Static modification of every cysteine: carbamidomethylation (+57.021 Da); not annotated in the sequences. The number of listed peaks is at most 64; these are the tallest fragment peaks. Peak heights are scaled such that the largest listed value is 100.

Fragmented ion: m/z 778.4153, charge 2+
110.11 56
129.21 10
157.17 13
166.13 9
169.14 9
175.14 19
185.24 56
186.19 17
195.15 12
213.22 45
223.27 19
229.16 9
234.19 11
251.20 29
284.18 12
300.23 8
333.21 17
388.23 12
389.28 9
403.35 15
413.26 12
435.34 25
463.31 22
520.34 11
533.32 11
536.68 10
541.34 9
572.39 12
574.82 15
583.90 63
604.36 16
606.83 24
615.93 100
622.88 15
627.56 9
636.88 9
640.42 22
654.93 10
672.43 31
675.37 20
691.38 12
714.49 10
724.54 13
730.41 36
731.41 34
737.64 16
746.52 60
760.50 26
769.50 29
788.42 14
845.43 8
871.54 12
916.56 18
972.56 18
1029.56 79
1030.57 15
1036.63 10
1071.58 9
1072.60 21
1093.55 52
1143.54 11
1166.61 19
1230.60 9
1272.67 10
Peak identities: 615.93 y12²⁺, 185.24 a2, 110.11 imm H, 1093.55 y11, 213.22 b2, 672.43 y13²⁺, 769.50 precursor-H2O²⁺, 435.34 a4, 463.31 b4, 675.37 y7, 175.14 y1, 333.21 y3, 604.36 y6, 788.42 y8, 157.17 y1-H2O, 195.15 b2-H2O, 533.32 y5, 520.34 b5, 1036.63 y10, 1230.60 y12, 229.16 y2-NH3
Assignment: VILHGTM(+15.99)LAAAESAR
Reliability: high
Modifications: oxidation on M7 | Elemental formula: C66H114N20O21S | Precursor error: -1.8 ppm | Matched intensity: 42% | Bond coverage: 10 of 14 | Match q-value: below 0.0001 | Measured neutral mass: 1554.816 Da | Residues the ladder does not order: V1-I2, T6-M7, A11-E12, S13-A14

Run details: Proteins were subjected to digestion with trypsin. MS used: Orbitrap Fusion Lumos. MS2 resolution: low (0.5 m/z tolerance).